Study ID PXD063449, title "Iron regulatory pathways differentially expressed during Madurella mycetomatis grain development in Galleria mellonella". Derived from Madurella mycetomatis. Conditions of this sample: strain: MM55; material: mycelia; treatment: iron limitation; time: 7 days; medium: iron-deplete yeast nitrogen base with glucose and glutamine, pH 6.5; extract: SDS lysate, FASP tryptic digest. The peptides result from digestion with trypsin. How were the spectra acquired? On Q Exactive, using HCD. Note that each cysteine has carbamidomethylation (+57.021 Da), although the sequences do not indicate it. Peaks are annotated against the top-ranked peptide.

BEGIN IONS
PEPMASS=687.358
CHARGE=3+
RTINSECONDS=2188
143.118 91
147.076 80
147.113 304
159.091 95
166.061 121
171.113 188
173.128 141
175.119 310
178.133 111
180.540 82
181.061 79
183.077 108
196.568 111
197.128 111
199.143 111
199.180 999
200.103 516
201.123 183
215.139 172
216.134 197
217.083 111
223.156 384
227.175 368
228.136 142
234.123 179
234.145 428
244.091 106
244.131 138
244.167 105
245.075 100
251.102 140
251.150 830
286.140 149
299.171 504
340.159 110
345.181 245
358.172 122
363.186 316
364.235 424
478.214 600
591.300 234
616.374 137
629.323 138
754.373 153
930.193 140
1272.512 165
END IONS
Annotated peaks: 147.113 is y1, 234.145 is y2, 363.186 is y3, 478.214 is y4, 591.300 is y5, 227.175 is b2, 216.134 is y2-H2O, 345.181 is y3-H2O, 199.180 is a2, 364.235 is int ILH
Candidate: IILHLKDEQTDYLN[+0.9840]ESK, highly likely, 90%
PTMs: deamidation on N14
Intensity explained: 39%
Protein's organism: Madurella mycetomatis
Residues whose order the peaks leave open: L3-Y12